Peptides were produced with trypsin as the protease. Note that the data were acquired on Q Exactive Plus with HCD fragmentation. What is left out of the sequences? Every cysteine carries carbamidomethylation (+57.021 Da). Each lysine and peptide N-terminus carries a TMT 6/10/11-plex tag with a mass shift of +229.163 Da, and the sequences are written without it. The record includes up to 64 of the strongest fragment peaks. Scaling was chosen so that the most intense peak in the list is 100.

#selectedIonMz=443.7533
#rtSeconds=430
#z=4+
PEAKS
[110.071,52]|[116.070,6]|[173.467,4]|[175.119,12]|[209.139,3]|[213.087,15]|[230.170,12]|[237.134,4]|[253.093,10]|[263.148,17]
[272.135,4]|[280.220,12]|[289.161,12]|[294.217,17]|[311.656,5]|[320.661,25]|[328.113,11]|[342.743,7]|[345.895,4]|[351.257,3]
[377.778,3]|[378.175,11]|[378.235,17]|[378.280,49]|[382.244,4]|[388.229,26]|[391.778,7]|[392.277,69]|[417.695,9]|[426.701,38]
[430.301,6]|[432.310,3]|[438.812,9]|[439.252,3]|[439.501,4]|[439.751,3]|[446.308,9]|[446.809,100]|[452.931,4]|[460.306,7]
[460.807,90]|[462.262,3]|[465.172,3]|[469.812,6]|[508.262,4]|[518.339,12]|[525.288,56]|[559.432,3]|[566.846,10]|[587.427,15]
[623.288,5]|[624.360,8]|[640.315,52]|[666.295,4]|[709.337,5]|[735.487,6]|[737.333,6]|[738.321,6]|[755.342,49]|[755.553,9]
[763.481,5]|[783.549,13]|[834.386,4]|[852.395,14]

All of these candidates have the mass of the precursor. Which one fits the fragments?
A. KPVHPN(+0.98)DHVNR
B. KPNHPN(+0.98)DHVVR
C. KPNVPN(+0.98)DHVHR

Option A.

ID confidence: 0.99
Peak identities: 175.119 (y1 +R), 289.161 (y2 +N), 388.229 (y3 +V), 525.288 (y4 +H), 263.148 (y4(2+)), 640.315 (y5 +D), 320.661 (y5(2+)), 755.342 (y6 +N(+0.98)), 378.175 (y6(2+)), 852.395 (y7 +P), 426.701 (y7(2+)), 587.427 (b1 +K), 294.217 (b1(2+)), 342.743 (b2(2+) +P), 783.549 (b3 +V), 392.277 (b3(2+)), 460.807 (b4(2+) +H), 566.846 (b6(2+) +PN(+0.98)), 378.235 (b6(3+)), 624.360 (b7(2+) +D), 462.262 (b8(3+) +H), 272.135 (y2-17), 508.262 (y4-17), 623.288 (y5-17), 311.656 (y5-18(2+)), 737.333 (y6-18), 738.321 (y6-17), 834.386 (y7-18), 417.695 (y7-18(2+)), 559.432 (a1), 755.553 (a3), 439.252 (p-18(4+)), 439.501 (p-17(4+)), 209.139 (int VH-28), 213.087 (int PN(+0.98)), 237.134 (int VH), 253.093 (int DH), 328.113 (int PN(+0.98)D), 465.172 (int HPN(+0.98)D), 110.071 (imm(H)), 230.170 (tag ion), 439.751 (p-17(4+) iso1)